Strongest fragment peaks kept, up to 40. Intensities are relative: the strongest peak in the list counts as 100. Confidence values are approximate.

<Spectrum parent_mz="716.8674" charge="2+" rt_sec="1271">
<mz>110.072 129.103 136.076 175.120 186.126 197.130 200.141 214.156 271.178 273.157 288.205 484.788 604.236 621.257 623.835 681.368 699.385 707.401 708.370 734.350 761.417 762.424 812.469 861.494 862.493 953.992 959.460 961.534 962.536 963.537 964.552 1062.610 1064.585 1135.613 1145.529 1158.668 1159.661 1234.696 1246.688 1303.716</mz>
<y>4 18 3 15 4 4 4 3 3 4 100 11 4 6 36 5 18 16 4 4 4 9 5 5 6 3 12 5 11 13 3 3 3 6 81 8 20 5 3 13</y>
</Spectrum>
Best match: ADYDRIPAGADIR - secure, 99%
Modifications: none | Elemental formula: C61H97N19O21 | Calculated mass: 1431.7106 Da | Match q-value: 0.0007 | Protein: Aconitate hydratase A (C3Y92_03145, A0A4P6HY93) | Precursor neutral mass: 1431.720 Da
Labelled peaks: 136.076 Y immonium; 175.120 y1; 271.178 y2-NH3; 288.205 y2; 484.788 y9 2+; 604.236 b5-NH3; 623.835 y11 2+; 681.368 y7-H2O; 699.385 y7; 734.350 b6; 812.469 y8; 959.460 b9; 1145.529 b11

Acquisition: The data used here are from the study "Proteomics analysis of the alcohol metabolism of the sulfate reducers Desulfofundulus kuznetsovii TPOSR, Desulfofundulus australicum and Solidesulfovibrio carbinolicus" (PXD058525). Recorded for this sample: material: cells; genotype: wild type; treatment: electron donor: methanol; dose: 20 mM; medium: sulfate basal medium with cobalt and vitamin B12; time: mid-exponential phase. Peptides were produced with trypsin as the protease. Measured on Orbitrap Exploris 480 (HCD).